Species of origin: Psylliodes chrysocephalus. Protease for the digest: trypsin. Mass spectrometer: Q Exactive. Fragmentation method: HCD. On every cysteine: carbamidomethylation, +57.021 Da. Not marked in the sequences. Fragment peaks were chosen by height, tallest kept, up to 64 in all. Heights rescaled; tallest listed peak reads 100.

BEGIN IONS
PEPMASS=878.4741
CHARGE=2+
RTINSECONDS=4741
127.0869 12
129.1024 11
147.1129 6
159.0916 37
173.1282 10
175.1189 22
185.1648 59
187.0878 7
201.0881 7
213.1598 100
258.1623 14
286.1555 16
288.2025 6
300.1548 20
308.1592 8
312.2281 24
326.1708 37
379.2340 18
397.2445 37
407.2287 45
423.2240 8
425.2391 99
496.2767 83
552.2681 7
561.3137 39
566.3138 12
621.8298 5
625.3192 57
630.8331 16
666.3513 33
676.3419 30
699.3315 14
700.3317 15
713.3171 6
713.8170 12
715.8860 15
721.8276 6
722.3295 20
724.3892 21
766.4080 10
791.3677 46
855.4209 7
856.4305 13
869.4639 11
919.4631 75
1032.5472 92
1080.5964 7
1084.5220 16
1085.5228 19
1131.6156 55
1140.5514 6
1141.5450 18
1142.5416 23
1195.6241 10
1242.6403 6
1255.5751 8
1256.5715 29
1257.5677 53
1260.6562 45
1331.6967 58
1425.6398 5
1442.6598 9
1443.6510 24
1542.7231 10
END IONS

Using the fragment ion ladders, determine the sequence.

The 2+ precursor ion, m/z 878.4741, has neutral mass 1754.934 Da.

y ions in order from the C-terminus, measured from water plus a proton (19.018):
y1 175.1189: +156.1011 = R
y2 288.2025: +113.0836 = L/I
y4 561.3137: +273.1112 = perhaps C(+57.02) + L/I, or S + W (order unknown)
y5 676.3419: +115.0282 = D
y6 791.3677: +115.0258 = D
y7 919.4631: +128.0954 = K
y8 1032.5472: +113.0841 = L/I
y9 1131.6156: +99.0684 = V
y10 1260.6562: +129.0406 = E
y11 1331.6967: +71.0405 = A
Last y -> MH+ (whole peptide): 424.24 = a gap, not read here

Take a proton (1.007) as the start and read the b series from the N-terminus:
b(n) 326.1708: +325.1635 = a gap, not read here
b(n) 425.2391: +99.0683 = V
b(n) 496.2767: +71.0376 = A
b(n) 625.3192: +129.0425 = E
b(n) 724.3892: +99.0700 = V
b(n) 1080.5964: +356.2072 = a gap, not read here
b(n) 1195.6241: +115.0277 = D

These steps get as far as [325.1635 Da]VAEVLKDD[273.1112 Da]LR, leaving the gaps open. Leu and Ile weigh the same, so both are written L.

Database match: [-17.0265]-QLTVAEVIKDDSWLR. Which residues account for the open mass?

The gap of 325.1635 is [-17.0265]-QLT, calculated 325.164.
The gap of 273.1112 is SW, calculated 273.111.
The whole peptide comes to 1754.920 Da, against 1754.934 measured.

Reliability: 90%
Ion assignments: 159.0916: immonium W, 175.1189: y1, 185.1648: int VI-CO, 201.0881: int AE, 213.1598: int VI, 288.2025: y2, 300.1548: int VAE, 308.1592: b3-H2O, 326.1708: b3, 397.2445: a4, 407.2287: b4-H2O, 425.2391: b4, 496.2767: b5, 561.3137: y4, 566.3138: y9++, 621.8298: y10-H2O++, 625.3192: b6, 630.8331: y10++, 666.3513: y11++, 676.3419: y5, 715.8860: y12++, 724.3892: b7, 766.4080: y13++, 791.3677: y6, 869.4639: precursor-H2O++, 919.4631: y7, 1032.5472: y8, 1080.5964: b10, 1131.6156: y9, 1195.6241: b11, 1242.6403: y10-H2O, 1260.6562: y10, 1331.6967: y11